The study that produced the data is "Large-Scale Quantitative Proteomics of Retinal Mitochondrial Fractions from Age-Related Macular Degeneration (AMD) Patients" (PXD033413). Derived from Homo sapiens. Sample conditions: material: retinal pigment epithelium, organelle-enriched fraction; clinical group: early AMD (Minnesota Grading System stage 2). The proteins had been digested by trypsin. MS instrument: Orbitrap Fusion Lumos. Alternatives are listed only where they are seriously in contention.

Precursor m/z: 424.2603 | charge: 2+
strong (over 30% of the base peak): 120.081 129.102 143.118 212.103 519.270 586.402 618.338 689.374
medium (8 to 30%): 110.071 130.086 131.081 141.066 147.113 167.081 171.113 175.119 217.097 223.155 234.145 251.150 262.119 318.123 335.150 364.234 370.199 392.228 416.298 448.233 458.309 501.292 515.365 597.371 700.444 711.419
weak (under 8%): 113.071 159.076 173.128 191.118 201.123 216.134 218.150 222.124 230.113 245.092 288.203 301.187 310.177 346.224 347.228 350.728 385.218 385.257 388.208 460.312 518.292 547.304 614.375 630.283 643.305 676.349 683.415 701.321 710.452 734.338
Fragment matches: 147.113 y1 +K; 234.145 y2 +S; 347.228 y3 +L; 460.312 y4 +L; 597.371 y5 +H; 710.452 y6 +I; 251.150 b2 +HI; 388.208 b3 +H; 501.292 b4 +L; 614.375 b5 +L; 129.102 y1-H2O; 130.086 y1-NH3; 216.134 y2-H2O; 370.199 b3-H2O; 223.155 a2; 364.234 int(IHL); 110.071 imm H
Sequence: HIHLLSK
Match confidence: 99%
Other contenders: none in contention
Molecular formula: C39H66N12O9
Calculated monoisotopic mass: 846.5076 Da
Intensity explained: 25%
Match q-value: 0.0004
Measured neutral mass: 846.506 Da